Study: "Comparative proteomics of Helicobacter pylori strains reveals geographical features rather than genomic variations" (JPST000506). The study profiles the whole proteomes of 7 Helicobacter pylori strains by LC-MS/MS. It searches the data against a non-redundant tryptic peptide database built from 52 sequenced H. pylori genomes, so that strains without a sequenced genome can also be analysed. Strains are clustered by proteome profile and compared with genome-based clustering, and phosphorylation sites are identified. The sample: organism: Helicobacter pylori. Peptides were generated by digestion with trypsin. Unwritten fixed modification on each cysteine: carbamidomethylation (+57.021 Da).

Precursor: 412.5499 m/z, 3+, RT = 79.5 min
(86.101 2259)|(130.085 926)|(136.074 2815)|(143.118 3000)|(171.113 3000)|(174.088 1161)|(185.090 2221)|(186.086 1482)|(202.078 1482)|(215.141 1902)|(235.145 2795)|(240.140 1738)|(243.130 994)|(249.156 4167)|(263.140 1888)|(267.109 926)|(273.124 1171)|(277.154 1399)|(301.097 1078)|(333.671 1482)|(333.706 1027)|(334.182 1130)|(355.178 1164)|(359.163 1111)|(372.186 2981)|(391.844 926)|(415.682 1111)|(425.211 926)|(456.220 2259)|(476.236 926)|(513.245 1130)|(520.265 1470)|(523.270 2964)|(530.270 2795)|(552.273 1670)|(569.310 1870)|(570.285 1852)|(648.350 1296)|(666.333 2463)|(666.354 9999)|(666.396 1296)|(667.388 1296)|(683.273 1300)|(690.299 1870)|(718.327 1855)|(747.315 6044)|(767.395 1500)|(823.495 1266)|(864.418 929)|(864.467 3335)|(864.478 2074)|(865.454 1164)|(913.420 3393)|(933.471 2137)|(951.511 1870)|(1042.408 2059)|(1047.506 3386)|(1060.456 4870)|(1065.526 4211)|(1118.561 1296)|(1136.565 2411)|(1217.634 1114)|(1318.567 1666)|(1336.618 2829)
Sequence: VANSPTPIGHDK
Estimated probability: 99%
Elemental formula: C53H86N16O18
Matched intensity: 35%
Neutral mass: 1234.628 Da
Labelled peaks:
* 666.354 = y6
* 1065.526 = y10
* 1047.506 = y10-H2O
* 864.467 = y8
* 143.118 = a2
* 171.113 = b2
* 372.186 = b4
* 1136.565 = y11
* 456.220 = y4
* 933.471 = y9-H2O
* 569.310 = y5
* 570.285 = b6
* 552.273 = b6-H2O
* 767.395 = y7
* 648.350 = y6-H2O
* 1118.561 = y11-H2O
* 130.085 = y1-NH3